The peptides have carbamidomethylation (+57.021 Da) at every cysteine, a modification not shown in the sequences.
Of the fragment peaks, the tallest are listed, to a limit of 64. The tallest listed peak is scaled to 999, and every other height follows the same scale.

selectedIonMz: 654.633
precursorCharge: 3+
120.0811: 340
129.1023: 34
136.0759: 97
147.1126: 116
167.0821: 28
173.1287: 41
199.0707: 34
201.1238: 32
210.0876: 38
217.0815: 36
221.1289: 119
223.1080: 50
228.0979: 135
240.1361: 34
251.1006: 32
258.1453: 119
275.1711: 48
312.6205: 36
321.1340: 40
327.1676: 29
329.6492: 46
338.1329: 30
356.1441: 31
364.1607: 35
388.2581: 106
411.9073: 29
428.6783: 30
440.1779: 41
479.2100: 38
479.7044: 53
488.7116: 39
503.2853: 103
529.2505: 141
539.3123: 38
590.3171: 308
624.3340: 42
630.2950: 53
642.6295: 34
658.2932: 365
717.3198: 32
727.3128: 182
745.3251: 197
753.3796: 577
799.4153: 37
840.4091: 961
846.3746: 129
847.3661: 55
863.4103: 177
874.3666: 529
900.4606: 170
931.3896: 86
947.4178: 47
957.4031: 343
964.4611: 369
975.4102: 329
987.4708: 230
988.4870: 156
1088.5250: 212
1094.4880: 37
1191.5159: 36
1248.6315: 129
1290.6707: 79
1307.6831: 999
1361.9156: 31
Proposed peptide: SRGNNESETFSYSDLQK - 99%
Mods: none | Intensity explained: 66% | Backbone bonds with an ion: 12 of 16 | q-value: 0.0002 | Protein match: Nuclear pore protein (LOC113493212, A0A7E5VEY7) | Location: 425-441 | Neutral mass: 1960.877 Da | Residues the ladder does not order: S1-N5
Peaks accounted for:
120.0811 → immonium F
129.1023 → y1-H2O
136.0759 → immonium Y
147.1126 → y1
199.0707 → internal-ES-H2O
217.0815 → internal-ES
223.1080 → internal-SY-CO
251.1006 → internal-SY
258.1453 → y2-NH3
275.1711 → y2
321.1340 → b6-NH3²⁺
329.6492 → b6²⁺
338.1329 → internal-SYS
364.1607 → b7-H2O²⁺
388.2581 → y3
428.6783 → b8-H2O²⁺
479.2100 → b9-H2O²⁺
479.7044 → b9-NH3²⁺
503.2853 → y4
529.2505 → b5
590.3171 → y5
630.2950 → a6
658.2932 → b6
717.3198 → y12²⁺
727.3128 → b7-H2O
745.3251 → b7
753.3796 → y6
840.4091 → y7
846.3746 → a8
874.3666 → b8
947.4178 → a9
957.4031 → b9-H2O
975.4102 → b9
987.4708 → y8
1088.5250 → y9
1191.5159 → b11-H2O

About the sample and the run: The study's record names Spodoptera frugiperda and Trichoplusia ni. Recorded for this sample: strain: High Five; material: cells; extract: tryptic peptides, high pH reversed-phase prefractionated; method: MaxQuant Andromeda peak list, HCD FTMS. Enzyme: trypsin. Fragment m/z values are singly charged equivalents where a charge could be assigned, and as recorded otherwise.